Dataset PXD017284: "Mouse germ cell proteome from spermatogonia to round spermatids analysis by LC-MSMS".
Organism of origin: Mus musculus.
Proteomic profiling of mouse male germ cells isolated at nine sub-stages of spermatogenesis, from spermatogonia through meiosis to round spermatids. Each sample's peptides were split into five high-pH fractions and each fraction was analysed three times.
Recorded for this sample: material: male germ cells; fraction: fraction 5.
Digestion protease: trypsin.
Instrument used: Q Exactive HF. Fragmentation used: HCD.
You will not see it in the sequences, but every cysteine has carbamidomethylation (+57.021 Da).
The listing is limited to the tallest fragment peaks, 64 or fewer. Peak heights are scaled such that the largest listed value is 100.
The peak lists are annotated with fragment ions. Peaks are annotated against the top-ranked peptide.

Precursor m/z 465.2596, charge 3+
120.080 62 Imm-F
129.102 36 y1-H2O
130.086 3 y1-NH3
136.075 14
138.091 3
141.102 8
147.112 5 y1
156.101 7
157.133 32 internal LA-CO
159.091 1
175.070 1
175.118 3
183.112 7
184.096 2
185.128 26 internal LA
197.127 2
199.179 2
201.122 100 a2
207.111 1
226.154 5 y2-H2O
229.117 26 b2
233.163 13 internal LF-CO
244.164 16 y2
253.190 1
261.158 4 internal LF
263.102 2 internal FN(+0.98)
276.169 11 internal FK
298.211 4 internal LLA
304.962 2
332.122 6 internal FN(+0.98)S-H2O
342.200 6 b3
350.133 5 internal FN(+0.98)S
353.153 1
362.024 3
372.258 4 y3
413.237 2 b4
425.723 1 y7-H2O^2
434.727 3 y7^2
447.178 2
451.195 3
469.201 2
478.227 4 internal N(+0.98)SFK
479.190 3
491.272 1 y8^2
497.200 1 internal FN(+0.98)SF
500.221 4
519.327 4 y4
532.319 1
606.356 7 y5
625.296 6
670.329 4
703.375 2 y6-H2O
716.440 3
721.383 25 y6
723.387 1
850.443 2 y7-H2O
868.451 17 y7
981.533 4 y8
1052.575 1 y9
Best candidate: DLLALFN(+0.98)SFKPK [99%]
Mods: deamidation on N7 | Chemical formula: C67H104N14O18 | Calculated mass: 1392.7653 Da | Error: -6.0 ppm | Matched intensity: 83% | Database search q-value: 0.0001 | Protein match: ESF1 homolog (Esf1, Q3V1V3) | Measured neutral mass: 1392.757 Da | Order not fixed by the main ion series: D1-L2